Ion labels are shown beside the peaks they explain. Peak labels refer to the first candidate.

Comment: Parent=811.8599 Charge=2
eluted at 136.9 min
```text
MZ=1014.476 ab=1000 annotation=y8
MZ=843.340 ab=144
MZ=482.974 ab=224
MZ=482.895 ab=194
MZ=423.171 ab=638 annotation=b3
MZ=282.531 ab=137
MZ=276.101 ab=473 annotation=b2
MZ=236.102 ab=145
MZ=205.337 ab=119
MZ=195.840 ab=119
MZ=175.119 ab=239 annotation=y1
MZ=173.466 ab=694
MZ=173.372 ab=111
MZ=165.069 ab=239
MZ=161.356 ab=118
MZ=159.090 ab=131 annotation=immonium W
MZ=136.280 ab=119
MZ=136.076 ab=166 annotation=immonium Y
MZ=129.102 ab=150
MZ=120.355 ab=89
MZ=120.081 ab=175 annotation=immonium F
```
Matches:
1. M(ox)QFWPASYLC(cm)FR (highly likely)
Mods: oxidation on M1 and carboxymethylation on C10 | Precursor error: -0.3 ppm | Intensity explained: 52% | Cleavages seen: 4 of 11 | Taxon: Homo sapiens | Order not shown by the fragments: M1-Q2, P5-F11

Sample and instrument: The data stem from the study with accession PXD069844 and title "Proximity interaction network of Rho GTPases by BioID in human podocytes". The sample originates from Homo sapiens. Sample details: material: immortalized podocytes, streptavidin pulldown; treatment: BioID bait Cdc42; genotype: wild type. The sample was digested using trypsin. The spectra were recorded on Orbitrap Fusion.